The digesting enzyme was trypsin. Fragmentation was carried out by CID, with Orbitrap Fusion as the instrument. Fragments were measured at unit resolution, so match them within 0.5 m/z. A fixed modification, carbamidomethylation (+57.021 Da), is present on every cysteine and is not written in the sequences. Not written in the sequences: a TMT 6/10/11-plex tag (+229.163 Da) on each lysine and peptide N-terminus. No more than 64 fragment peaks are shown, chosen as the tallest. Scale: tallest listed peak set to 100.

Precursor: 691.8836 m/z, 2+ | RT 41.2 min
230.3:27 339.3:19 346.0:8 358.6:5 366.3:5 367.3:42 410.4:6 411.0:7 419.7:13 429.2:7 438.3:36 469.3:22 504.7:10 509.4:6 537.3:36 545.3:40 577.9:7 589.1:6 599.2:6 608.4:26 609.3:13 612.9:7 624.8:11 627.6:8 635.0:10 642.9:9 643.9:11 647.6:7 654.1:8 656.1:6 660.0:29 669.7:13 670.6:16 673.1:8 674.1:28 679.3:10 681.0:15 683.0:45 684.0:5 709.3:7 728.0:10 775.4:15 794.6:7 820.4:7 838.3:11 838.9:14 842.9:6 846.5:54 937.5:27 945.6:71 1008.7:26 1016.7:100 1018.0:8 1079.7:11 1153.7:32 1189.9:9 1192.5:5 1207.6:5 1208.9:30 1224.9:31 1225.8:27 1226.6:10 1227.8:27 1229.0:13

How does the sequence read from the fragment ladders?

The 2+ precursor at m/z 691.8836 corresponds to a neutral mass of 1381.753 Da.

y-ion series, C-terminus onward, starting at 19.018 (water plus a proton):
y(n) 545.3: +526.3 = a gap, left open
y(n) 775.4: +230.1 = possibly D + D, or E + T, or M + V (order not shown)
y(n) 846.5: +71.1 = A
y(n) 945.6: +99.1 = V
y(n) 1016.7: +71.1 = A
Subtract the last y ion from the whole peptide (MH+): 366.1 = H with the terminal +229.16

b-ion series, N-terminus onward, starting at 1.007 (a proton):
b1 367.3: +366.3 = H with the terminal +229.16
b2 438.3: +71.0 = A
b3 537.3: +99.0 = V
b4 608.4: +71.1 = A
b5 709.3: +100.9 = T
b6 838.3: +129.0 = E
b7 937.5: +99.2 = V
b8 1008.7: +71.2 = A
b9 1079.7: +71.0 = A
b10 1208.9: +129.2 = E
From: last b ion; to: whole peptide (MH+ - H2O); difference: 155.8 = R

HAVATEVAAER, calculated mass 1381.752 Da, is the peptide that was matched.

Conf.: 99%
Matched peaks: 339.3 a1, 367.3 b1, 410.4 a2, 429.2 y4-NH3, 438.3 b2, 509.4 a3, 537.3 b3, 545.3 y5, 608.4 b4, 609.3 b4 isotope, 683.0 precursor-H2O^2+, 709.3 b5, 775.4 y7, 820.4 b6-H2O, 838.3 b6, 846.5 y8, 937.5 b7, 945.6 y9, 1008.7 b8, 1016.7 y10, 1079.7 b9, 1208.9 b10